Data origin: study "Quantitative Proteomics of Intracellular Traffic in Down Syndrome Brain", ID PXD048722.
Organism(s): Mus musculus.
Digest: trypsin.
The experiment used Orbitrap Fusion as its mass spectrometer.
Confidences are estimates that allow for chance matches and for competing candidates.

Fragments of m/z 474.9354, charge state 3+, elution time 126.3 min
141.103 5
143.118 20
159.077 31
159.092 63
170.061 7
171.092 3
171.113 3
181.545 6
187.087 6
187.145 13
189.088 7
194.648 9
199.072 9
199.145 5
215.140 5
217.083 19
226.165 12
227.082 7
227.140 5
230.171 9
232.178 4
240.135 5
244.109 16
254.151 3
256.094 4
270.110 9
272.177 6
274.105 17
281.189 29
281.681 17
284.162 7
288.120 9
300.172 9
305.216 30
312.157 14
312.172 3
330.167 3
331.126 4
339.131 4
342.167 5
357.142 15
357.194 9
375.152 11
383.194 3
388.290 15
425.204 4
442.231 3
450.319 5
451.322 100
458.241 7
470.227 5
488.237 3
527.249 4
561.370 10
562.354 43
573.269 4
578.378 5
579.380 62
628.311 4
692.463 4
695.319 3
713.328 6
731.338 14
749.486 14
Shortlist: {"SADTLWGIQK[TMTpro]": "99%"}
Modifications: a TMTpro tag on K10
Elemental formula: C58[13C]7H104N14[15N]2O19
Precursor mass error: +0.3 ppm
Intensity explained: 78%
Taxon: Mus musculus
Residues the ladder does not order: S1-A2
Identified fragments:
  143.118 int(GI-28)
  159.077 b2
  159.092 imm. W
  171.113 int(GI)
  187.145 int(TL-28)
  189.088 int(DT-28)
  199.072 int(DT-18)
  215.140 int(TL)
  217.083 int(DT)
  226.165 y1(2+)
  244.109 int(WG)
  256.094 b3-18
  270.110 int(ADT-18)
  272.177 int(LW-28)
  274.105 b3
  281.681 y2-17(2+)
  288.120 int(ADT)
  300.172 int(LW)
  305.216 whole tag
  312.157 int(DTL-18)
  330.167 int(DTL)
  357.142 b4-18
  357.194 int(LWG)
  375.152 b4
  451.322 y1
  458.241 int(TLWG)
  470.227 b5-18
  488.237 b5
  561.370 y2-18
  562.354 y2-17
  579.380 y2
  692.463 y3
  713.328 b7-18
  731.338 b7
  749.486 y4